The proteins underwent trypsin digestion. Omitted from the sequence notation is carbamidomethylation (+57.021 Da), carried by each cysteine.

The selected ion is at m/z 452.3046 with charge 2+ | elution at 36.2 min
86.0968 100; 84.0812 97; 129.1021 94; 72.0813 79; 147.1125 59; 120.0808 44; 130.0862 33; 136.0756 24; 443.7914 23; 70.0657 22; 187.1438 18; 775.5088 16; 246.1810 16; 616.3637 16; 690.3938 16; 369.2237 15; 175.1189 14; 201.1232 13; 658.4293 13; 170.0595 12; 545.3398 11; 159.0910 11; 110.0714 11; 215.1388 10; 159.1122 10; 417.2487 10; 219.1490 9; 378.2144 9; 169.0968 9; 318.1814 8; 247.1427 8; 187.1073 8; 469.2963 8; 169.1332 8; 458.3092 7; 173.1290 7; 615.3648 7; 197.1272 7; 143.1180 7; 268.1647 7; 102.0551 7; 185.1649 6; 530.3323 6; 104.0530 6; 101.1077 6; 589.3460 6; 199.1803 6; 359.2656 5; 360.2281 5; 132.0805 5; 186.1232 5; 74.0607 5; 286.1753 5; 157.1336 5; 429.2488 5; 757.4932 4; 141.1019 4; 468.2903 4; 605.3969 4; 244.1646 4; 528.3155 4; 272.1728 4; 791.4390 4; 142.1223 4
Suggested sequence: KGLFVLVK - 0.65 or KGIFVLVK - 0.35
These differ only by I and L, which have the same mass.
Observed mass: 902.595 Da
Fragment assignments, assuming the first: Imm-V 72.0813, Imm-K-NH3 84.0812, Imm-L/I 86.0968, a1 101.1077, Imm-F 120.0808, y1-H2O 129.1021, y1-NH3 130.0862, y1 147.1125, b2-NH3 169.0968, b2 186.1232, FV-CO internal 219.1490, y2 246.1810, FV internal 247.1427, GLF internal 318.1814, y3 359.2656, LFV internal 360.2281, GLFV internal 417.2487, b4-NH3 429.2488, prec-NH3 2+ 443.7914, b5-NH3 528.3155, b5 545.3398, y5 605.3969, b6 658.4293, b7 757.4932, y7 775.5088